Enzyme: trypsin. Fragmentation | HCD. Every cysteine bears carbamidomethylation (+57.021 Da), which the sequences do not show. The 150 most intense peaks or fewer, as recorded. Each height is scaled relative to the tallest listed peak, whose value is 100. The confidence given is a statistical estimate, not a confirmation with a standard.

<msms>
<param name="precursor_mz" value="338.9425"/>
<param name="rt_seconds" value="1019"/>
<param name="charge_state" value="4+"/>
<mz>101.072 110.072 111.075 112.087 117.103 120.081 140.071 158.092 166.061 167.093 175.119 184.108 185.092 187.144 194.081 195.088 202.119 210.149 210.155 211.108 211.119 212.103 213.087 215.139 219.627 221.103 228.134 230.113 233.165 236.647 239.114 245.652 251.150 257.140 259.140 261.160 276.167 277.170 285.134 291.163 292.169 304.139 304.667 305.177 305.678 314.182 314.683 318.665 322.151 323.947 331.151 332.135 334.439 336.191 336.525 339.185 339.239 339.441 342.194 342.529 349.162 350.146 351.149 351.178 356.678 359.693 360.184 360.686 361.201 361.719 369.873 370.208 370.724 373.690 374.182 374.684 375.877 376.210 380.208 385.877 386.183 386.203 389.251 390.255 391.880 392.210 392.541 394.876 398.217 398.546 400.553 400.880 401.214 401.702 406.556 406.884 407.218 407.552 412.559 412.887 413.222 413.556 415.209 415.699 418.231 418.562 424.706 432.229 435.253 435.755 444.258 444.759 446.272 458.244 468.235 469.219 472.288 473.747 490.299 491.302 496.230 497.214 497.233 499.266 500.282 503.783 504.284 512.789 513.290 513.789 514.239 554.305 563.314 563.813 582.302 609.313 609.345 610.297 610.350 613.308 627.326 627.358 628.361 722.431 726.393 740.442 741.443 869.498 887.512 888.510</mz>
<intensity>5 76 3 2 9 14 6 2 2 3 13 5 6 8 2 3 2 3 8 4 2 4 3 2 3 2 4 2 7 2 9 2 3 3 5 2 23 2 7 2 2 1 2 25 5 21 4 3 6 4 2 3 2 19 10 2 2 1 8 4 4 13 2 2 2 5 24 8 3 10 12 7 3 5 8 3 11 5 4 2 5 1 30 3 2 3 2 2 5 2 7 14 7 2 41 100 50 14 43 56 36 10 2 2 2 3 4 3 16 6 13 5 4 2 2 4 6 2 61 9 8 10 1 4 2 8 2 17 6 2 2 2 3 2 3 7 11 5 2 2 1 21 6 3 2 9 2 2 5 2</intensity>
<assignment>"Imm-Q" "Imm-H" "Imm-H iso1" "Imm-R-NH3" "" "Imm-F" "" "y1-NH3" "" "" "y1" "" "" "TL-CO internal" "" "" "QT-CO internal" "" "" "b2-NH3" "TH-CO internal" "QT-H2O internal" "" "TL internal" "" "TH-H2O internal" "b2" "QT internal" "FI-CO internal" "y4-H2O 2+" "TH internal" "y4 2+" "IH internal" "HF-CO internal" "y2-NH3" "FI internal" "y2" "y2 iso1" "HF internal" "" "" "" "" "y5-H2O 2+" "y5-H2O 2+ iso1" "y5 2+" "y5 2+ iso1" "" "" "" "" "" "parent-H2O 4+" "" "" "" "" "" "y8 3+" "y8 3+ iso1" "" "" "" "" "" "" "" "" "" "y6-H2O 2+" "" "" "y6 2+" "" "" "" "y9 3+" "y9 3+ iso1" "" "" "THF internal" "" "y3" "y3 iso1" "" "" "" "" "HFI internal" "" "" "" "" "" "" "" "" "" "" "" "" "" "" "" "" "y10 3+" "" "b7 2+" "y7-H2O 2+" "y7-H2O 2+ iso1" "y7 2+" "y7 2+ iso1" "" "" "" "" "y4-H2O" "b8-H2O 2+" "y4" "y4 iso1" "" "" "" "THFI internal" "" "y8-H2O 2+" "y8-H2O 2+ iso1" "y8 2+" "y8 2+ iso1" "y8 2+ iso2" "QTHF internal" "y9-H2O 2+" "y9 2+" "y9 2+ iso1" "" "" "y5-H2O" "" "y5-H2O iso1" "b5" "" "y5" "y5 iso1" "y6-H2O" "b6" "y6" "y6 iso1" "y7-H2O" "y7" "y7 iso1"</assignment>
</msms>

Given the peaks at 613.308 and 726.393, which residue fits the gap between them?
The difference is 113.085, which corresponds to leucine or isoleucine (L/I), residue mass 113.084.

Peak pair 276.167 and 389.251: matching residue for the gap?
Gap 113.084: leucine or isoleucine (L/I), residue mass 113.084.

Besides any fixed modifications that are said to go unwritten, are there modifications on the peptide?
No, there is none to report.

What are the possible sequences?
VQTHFIHTLTR
Assignment confidence: secure, 99%

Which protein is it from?
Cysteine/serine-rich nuclear protein 1 (CSRNP1, Q96S65), residues 289 to 299.

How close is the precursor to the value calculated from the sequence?
The mass error is +3.6 ppm, as the calculated m/z is 338.9413.

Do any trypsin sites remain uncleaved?
The peptide contains none.